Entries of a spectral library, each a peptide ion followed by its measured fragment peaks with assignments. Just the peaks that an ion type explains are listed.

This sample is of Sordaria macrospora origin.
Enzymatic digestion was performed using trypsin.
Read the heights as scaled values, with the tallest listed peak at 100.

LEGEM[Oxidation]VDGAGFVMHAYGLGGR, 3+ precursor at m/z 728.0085
175.1193 5.6 (y1)
187.0715 13.1 (internal-EG)
215.1390 83.6 (a2)
219.1177 7.2 (internal-M[Oxidation]V-CO)
243.1344 45.1 (b2)
247.1121 6.1 (internal-M[Oxidation]V)
277.0859 4.5 (internal-EM[Oxidation])
289.1603 19.9 (y3)
300.1542 17.0 (b3)
301.1143 4.6 (internal-DGAG)
334.1068 28.4 (internal-GEM[Oxidation])
401.2028 5.9 (a4)
429.1982 5.9 (b4)
459.2686 45.6 (y5)
622.3323 66.2 (y6)
668.3286 4.1 (y13²⁺)
693.3669 99.8 (y7)
696.8374 5.5 (y14²⁺)
803.8944 4.4 (y16²⁺)
830.4272 100.0 (y8)
961.4669 86.4 (y9)
1060.5295 18.2 (y10)
1264.6105 29.9 (y12)
1392.6595 12.0 (y14)
1507.7058 50.0 (y15)
Certainty: 0.99

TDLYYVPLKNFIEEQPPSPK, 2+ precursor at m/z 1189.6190
217.0821 3.0 (b2)
244.1653 7.5 (y2)
277.1546 3.8 (internal-LY)
282.1461 4.6 (internal-PPS)
299.1393 2.3 (internal-YY-CO)
327.1330 4.3 (internal-YY)
330.1659 18.8 (b3)
339.2390 6.8 (internal-PLK)
392.1821 3.8 (internal-DLY)
440.2178 5.2 (internal-LYY)
465.2349 9.9 (a4)
475.2183 3.2 (b4-H2O)
493.2314 19.7 (b4)
507.2948 2.3 (y5-H2O)
525.3029 55.7 (y5)
555.2474 2.6 (internal-DLYY)
600.3520 2.8 (internal-PLKNF)
628.2955 10.3 (a5)
635.3523 2.1 (y6-H2O)
636.3366 5.1 (y6-NH3)
638.2826 8.3 (b5-H2O)
653.3616 5.9 (y6)
656.2943 18.8 (b5)
713.4384 2.4 (internal-PLKNFI)
727.3687 3.5 (a6)
737.3500 4.1 (b6-H2O)
755.3632 7.3 (b6)
782.4044 5.0 (y7)
911.4487 6.7 (y8)
1024.5288 7.2 (y9)
1171.6011 6.2 (y10)
1285.6422 16.8 (y11)
1413.7361 6.8 (y12)
1606.8551 5.4 (y14-NH3)
1623.8733 100.0 (y14)
1722.9561 4.5 (y15)
1853.9315 8.6 (b15)
1886.0017 7.5 (y16)
Certainty: 0.99

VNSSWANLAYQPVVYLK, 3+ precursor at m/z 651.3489
147.1129 12.4 (y1)
159.0913 13.8 (imm. W)
169.1326 12.3 (internal-PV-CO)
186.0879 2.8 (internal-AN)
197.0924 3.7 (b2-NH3)
197.1288 16.4 (internal-PV)
207.1123 2.7 (internal-AY-CO)
214.1180 6.8 (b2)
235.1095 3.0 (internal-AY)
260.1972 6.6 (y2)
263.1394 4.0 (internal-VY)
292.1273 17.5 (internal-YQ)
296.1962 15.9 (internal-PVV)
423.2605 17.5 (y3)
459.2588 16.8 (internal-PVVY)
522.3237 15.1 (y4)
572.3459 5.0 (internal-PVVYL)
628.2762 4.2 (b6-NH3)
718.4529 100.0 (y6)
741.3210 5.4 (b7-H2O)
759.3380 9.0 (b7)
829.4778 13.7 (y7-NH3)
1009.5623 42.9 (y8)
Certainty: 0.99

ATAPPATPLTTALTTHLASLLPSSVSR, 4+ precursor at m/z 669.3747
185.0907 2.2 (internal-PS)
226.1186 7.8 (b3-H2O)
266.1499 3.3 (internal-APP)
270.1455 2.2 (internal-TAP)
361.2179 1.4 (y3)
367.1979 4.8 (internal-TAPP)
420.2246 1.5 (b5-H2O)
438.2346 1.6 (b5)
448.2509 5.5 (y4)
535.2826 13.8 (y5)
577.3327 1.1 (internal-PPATPL)
592.3066 3.2 (b7-H2O)
610.3188 5.3 (b7)
614.3213 4.0 (y6-H2O)
615.3126 2.4 (y6-NH3)
632.3355 100.0 (y6)
745.4195 5.8 (y7)
858.4971 1.7 (y8)
945.5370 4.0 (y9)
1016.5767 6.9 (y10)
1129.6572 3.1 (y11)
1207.6714 1.5 (y24-NH3²⁺)
2431.3477 2.4 (y24)
Certainty: 0.99